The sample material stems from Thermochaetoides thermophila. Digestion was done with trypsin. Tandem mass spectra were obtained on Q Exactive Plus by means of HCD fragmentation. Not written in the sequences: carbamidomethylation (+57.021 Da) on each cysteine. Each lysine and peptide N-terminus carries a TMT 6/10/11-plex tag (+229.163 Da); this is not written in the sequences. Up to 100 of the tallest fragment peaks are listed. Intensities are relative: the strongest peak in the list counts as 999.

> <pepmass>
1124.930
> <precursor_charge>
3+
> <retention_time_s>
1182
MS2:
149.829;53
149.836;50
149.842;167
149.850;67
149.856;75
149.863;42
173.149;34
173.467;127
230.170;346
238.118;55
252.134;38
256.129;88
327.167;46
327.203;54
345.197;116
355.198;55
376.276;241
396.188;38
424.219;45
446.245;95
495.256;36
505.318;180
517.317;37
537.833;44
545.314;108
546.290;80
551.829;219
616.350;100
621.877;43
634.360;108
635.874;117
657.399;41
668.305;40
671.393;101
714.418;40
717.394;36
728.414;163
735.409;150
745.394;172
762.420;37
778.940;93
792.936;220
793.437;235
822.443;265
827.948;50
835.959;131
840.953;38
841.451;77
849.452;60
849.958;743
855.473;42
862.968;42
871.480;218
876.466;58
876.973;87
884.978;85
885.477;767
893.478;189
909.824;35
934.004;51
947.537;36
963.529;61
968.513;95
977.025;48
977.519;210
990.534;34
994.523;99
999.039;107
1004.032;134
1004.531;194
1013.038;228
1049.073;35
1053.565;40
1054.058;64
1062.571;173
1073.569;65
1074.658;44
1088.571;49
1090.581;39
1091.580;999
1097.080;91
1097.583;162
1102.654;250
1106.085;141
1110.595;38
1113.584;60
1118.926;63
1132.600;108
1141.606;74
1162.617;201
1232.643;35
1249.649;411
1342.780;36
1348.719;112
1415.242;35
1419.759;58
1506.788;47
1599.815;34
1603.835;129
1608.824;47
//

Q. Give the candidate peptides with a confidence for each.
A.
#1 DTVAEKPAANENAPSAVSAPTASTEEK - 99%

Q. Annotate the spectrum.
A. y8 = 1091.580; b13^2+ = 885.477; b12^2+ = 849.958; y10 = 1249.649; tag ion = 230.170; y5 = 822.443; b6 = 1102.654; y1 = 376.276; b11^2+ iso1 = 793.437; b16^2+ = 1013.038; b11^2+ = 792.936; b6^2+ = 551.829; b15^2+ = 977.519; y9 = 1162.617; b16-NH3^2+ = 1004.531; y6 = 893.478; y2 = 505.318; b17^2+ = 1062.571; b5 = 745.394; b10^2+ = 728.414; b18-NH3^2+ = 1097.583; y4 = 735.409; b18^2+ = 1106.085; b16-H2O^2+ = 1004.032; y14 = 1603.835; b8^2+ = 635.874; b1 = 345.197; y11 = 1348.719; b19-H2O^2+ = 1132.600; b3 = 545.314; y3 = 634.360; b9^2+ = 671.393; b4 = 616.350; y7 = 994.523; b2 = 446.245; b15-H2O^2+ = 968.513; b18-H2O^2+ = 1097.080; APS internal = 256.129; y8^2+ = 546.290; b12-NH3^2+ = 841.451; b19^2+ = 1141.606; y8-H2O = 1073.569; b17-NH3^2+ = 1054.058; parent-H2O^3+ = 1118.926; y12 = 1419.759; PSAV internal = 355.198; APS-H2O internal = 238.118; b14^2+ = 934.004; y13 = 1506.788; APSA internal = 327.167; a6 = 1074.658; b17-H2O^2+ = 1053.565; b12-H2O^2+ = 840.953; a3 = 517.317; y4-H2O = 717.394